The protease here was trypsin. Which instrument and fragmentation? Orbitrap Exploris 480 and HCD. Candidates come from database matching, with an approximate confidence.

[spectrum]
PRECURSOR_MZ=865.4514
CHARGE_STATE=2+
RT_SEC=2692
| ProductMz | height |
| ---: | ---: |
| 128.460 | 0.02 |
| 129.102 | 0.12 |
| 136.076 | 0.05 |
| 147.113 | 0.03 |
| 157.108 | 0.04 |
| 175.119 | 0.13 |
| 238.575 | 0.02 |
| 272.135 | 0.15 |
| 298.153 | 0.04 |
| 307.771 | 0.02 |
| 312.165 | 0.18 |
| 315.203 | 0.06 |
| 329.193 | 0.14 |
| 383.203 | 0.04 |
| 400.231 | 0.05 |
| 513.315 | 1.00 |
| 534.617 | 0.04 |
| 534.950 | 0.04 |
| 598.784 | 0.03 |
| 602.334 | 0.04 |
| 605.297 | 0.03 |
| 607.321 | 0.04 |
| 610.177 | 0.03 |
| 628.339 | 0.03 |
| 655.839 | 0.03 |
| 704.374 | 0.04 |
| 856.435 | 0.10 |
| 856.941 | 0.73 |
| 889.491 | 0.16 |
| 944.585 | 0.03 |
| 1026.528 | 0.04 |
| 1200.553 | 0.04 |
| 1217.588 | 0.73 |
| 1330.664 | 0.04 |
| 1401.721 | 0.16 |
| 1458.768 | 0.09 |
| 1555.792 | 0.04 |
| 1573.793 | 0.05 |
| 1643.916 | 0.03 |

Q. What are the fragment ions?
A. 175.119 y1; 329.193 y3; 400.231 y4; 513.315 y5; 628.339 y6; 1026.528 y10; 1458.768 y14; 1573.793 y15; 272.135 b2; 605.297 b5; 704.374 b6; 1217.588 b11; 1330.664 b12; 1401.721 b13; 1555.792 b15; 157.108 y1-H2O; 312.165 y3-NH3; 383.203 y4-NH3; 1200.553 b11-NH3; 856.941 precursor-NH3²⁺; 136.076 imm Y

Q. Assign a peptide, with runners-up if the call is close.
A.
#1 RDVAYVGNNIDLAPGR	0.99

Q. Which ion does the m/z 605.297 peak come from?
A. What appears at m/z 605.297 is b5, namely the first 5 residues (RDVAY), charge 1+.

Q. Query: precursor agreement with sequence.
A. The m/z should be 865.4526 in theory, so the error is -1.4 ppm.

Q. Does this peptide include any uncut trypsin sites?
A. 1 in total, after R1.